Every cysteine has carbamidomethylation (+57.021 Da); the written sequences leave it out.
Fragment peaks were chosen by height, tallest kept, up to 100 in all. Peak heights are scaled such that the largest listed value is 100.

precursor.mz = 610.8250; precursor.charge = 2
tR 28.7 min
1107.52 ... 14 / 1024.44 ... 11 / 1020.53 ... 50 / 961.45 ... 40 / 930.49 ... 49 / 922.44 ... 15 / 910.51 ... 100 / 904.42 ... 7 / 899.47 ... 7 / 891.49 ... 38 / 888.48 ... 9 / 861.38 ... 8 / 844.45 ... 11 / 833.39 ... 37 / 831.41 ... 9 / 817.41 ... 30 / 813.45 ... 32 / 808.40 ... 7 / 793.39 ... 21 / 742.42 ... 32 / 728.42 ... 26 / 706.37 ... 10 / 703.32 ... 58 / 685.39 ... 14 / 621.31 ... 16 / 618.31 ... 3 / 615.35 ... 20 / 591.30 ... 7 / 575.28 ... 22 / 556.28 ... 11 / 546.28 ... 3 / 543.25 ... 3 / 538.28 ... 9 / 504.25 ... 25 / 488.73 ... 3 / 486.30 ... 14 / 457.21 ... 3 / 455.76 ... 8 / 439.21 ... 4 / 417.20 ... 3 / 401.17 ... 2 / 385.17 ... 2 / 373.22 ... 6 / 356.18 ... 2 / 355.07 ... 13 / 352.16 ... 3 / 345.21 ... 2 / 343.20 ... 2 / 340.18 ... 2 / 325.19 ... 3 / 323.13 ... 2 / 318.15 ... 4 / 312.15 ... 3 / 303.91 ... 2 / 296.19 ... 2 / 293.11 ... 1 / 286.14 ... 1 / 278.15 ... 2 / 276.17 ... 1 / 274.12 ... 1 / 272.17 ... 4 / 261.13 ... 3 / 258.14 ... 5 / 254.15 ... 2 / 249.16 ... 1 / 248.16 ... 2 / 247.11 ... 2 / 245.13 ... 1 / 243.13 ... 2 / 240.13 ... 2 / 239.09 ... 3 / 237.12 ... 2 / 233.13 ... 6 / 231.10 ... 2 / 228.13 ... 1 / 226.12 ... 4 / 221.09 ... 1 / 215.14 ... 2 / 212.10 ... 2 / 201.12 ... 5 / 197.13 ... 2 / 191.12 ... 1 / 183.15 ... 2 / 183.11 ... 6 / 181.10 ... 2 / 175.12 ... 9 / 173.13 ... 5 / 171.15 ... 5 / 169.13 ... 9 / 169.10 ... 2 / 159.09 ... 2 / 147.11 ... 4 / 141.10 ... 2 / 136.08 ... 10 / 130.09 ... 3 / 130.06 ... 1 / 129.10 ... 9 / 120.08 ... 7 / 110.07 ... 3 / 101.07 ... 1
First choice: VTEYLELPTR (prob. 90%)
Modifications: none | Formula: C55H89N13O18 | Precursor error: -7.7 ppm | Matched intensity: 20% | Cleavages seen: 8 of 9 | Measured neutral mass: 1219.635 Da
Peak assignments:
y1: 175.12
y2: 276.17
y3: 373.22
y4: 486.30
y5: 615.35
y6: 728.42
y7: 891.49
y8: 1020.53
b2: 201.12
b2-18: 183.11
b3-18: 312.15
a2: 173.13
Y immonium: 136.08

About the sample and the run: The analysed material came from Polytomella sp. SAG 198.80. Conditions of this sample: strain: SAG 198.80; material: cells; medium: HBP medium with butyrate (1 gC/L); time: exponential growth phase. Peptides were produced with trypsin as the protease. Instrument used: Q Exactive HF.